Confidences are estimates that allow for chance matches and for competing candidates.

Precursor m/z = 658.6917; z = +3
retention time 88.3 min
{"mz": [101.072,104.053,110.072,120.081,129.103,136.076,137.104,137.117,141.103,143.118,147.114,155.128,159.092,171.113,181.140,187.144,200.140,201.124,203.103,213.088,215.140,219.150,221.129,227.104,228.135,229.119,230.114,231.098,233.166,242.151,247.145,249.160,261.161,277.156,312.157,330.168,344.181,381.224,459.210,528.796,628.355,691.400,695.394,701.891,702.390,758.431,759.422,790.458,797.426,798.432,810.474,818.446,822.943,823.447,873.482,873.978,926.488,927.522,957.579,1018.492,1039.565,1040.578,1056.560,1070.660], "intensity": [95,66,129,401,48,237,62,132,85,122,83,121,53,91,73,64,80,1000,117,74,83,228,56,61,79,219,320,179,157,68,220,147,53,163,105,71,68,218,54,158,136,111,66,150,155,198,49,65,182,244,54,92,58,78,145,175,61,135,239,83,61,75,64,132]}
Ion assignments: 155.128 y1 +K[Label:13C(6)15N(2)]; 381.224 y3 +PE; 691.400 y6 +SSK[Label:13C(6)15N(2)]; 927.522 y8 +HV; 628.355 y11++ +SQL; 701.891 y12++ +F; 758.431 y13++ +L; 873.482 y15++ +TE; 229.119 b2 +DI; 330.168 b3 +T; 459.210 b4 +E; 797.426 b14++; 137.117 y1-H2O; 312.157 b3-H2O; 201.124 a2; 187.144 int. IT-CO; 203.103 int. TE-CO; 213.088 int. TE-H2O; 215.140 int. IT; 227.104 int. PE; 231.098 int. TE; 233.166 int. LF-CO; 242.151 int. QL; 261.161 int. LF; 344.181 int. ITE; 101.072 immonium Q; 110.072 immonium H; 120.081 immonium F; 702.390 y12++ M+1; 873.978 y15++ M+1
Top candidate: DITELFSQLHVSSK[Label:13C(6)15N(2)]PEK[Label:13C(6)15N(2)]
Est. probability: 0.99
Molecular formula: C75[13C]12H140N18[15N]4O29 | Calculated mass: 1973.0441 Da | Precursor error: +4.7 ppm | Backbone bonds with an ion: 9 of 16 | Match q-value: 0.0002 | Organism: Homo sapiens

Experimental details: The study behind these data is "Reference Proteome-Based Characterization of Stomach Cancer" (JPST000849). organism=Homo sapiens. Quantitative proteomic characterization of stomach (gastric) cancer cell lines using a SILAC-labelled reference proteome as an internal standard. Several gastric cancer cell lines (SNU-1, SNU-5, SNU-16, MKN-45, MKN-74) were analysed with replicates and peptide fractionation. Recorded for this sample: strain: SNU-16; material: cells; health: stomach cancer; fraction: fraction 6. Proteolysis was carried out with trypsin. Mass spectrometer Q Exactive, fragmentation HCD.